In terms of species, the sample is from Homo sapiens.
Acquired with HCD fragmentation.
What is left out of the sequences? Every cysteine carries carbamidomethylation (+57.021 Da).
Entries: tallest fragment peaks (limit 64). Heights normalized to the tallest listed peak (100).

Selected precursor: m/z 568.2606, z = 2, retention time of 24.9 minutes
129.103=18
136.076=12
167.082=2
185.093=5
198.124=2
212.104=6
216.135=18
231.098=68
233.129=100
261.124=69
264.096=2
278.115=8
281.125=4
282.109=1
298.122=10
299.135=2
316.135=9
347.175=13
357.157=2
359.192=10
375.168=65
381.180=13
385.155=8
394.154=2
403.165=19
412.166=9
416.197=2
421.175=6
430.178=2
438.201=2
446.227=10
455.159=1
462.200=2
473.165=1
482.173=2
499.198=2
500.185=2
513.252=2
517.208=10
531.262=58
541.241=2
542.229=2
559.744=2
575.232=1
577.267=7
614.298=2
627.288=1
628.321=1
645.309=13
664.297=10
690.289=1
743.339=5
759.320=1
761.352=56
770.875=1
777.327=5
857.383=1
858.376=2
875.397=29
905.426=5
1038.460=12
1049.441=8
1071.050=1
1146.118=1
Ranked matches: {"PYNPSMSKPD": "firm"}
Mods: none | Elemental formula: C49H74N12O17S | Precursor error: +4.5 ppm | Backbone bonds with an ion: 8 of 9 | Protein: Betaine--homocysteine S-methyltransferase 1 (BHMT, Q93088) | Precursor neutral mass: 1134.507 Da | Order not fixed by the main ion series: P9-D10
Fragment ions:
129.103=18 = ?
136.076=12 = immonium Y
167.082=2 = internal-PS-18
185.093=5 = internal-PS
198.124=2 = internal-SK-18
212.104=6 = internal-NP
216.135=18 = internal-SK
231.098=68 = y2
233.129=100 = a2
261.124=69 = b2
264.096=2 = ?
278.115=8 = internal-YN
281.125=4 = internal-NPS-18
282.109=1 = ?
298.122=10 = internal-PSM-18
299.135=2 = internal-NPS
316.135=9 = internal-PSM
347.175=13 = a3
357.157=2 = b3-18
359.192=10 = y3
375.168=65 = b3
381.180=13 = y7^2+
385.155=8 = ?
394.154=2 = ?
403.165=19 = internal-PSMS
412.166=9 = ?
416.197=2 = ?
421.175=6 = ?
430.178=2 = internal-NPSM
438.201=2 = y8^2+
446.227=10 = y4
455.159=1 = ?
462.200=2 = internal-YNPS
473.165=1 = ?
482.173=2 = ?
499.198=2 = ?
500.185=2 = ?
513.252=2 = ?
517.208=10 = ?
531.262=58 = internal-PSMSK
541.241=2 = b5-18
542.229=2 = b5-17
559.744=2 = precursor-17^2+
575.232=1 = ?
577.267=7 = y5
614.298=2 = ?
627.288=1 = ?
628.321=1 = ?
645.309=13 = ?
664.297=10 = y6
690.289=1 = b6
743.339=5 = y7-18
759.320=1 = b7-18
761.352=56 = y7
770.875=1 = ?
777.327=5 = b7
857.383=1 = y8-18
858.376=2 = y8-17
875.397=29 = y8
905.426=5 = b8
1038.460=12 = y9
1049.441=8 = ?
1071.050=1 = ?
1146.118=1 = ?